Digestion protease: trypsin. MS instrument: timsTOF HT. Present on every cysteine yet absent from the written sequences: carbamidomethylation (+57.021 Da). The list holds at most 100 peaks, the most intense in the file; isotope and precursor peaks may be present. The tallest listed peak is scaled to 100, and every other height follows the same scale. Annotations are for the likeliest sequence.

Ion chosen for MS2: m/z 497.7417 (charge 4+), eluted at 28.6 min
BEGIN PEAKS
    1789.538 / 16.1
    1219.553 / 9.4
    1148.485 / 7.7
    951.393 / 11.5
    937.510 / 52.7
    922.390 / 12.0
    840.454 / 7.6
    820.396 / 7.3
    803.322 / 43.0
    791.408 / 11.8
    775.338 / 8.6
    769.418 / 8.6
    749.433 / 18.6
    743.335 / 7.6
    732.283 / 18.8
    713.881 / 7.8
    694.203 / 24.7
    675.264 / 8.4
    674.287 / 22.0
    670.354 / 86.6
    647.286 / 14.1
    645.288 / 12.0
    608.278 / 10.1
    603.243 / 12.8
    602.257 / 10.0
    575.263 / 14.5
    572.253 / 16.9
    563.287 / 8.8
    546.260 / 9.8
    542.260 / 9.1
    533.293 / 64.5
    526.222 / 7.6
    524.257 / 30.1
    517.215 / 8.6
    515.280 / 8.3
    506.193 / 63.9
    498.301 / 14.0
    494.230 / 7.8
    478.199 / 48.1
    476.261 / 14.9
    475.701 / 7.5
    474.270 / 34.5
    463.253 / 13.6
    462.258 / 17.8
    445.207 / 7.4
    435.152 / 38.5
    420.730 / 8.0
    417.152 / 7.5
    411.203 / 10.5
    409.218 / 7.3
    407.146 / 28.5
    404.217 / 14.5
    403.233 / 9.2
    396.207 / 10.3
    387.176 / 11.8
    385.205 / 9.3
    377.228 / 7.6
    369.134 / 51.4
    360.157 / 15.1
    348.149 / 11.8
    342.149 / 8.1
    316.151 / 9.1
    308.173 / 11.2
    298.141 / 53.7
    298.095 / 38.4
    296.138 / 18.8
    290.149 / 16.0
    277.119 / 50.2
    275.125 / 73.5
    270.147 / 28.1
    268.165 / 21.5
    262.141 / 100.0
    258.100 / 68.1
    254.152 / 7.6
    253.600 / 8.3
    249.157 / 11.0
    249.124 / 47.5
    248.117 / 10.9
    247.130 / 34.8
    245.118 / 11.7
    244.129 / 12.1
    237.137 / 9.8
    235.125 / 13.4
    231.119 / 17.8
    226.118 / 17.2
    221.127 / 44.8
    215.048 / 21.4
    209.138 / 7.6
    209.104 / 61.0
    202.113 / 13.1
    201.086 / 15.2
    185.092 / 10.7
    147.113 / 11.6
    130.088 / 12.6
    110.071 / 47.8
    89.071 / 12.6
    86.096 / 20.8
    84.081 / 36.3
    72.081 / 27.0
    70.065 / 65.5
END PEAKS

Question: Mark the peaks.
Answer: 70.065: imm P | 72.081: imm V | 84.081: imm K-17 | 86.096: imm L/I | 110.071: imm H | 130.088: y1-17 | 147.113: y1 | 244.129: y2-18 | 245.118: y2-17 | 253.600: b4(2+) | 262.141: y2 | 268.165: PAV internal | 270.147: TPA internal | 296.138: HAS internal | 298.141: PAE internal | 308.173: AVH internal | 316.151: SLD internal | 369.134: b3 | 409.218: HASL internal | 420.730: y8(2+) | 445.207: PAEF internal | 462.258: y4 | 475.701: b8(2+) | 476.261: PAVHA internal | 478.199: a4 | 506.193: b4 | 515.280: y5-18 | 517.215: b9-18(2+) | 526.222: b9(2+) | 533.293: y5 | 546.260: PAEFT internal | 603.243: b5 | 670.354: y6 | 674.287: b6 | 769.418: y7 | 803.322: b7 | 840.454: y8 | 937.510: y9 | 1148.485: b10 | 1219.553: b11

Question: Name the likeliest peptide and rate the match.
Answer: {"ACHHPAEFTPAVHASLDK": "99%"}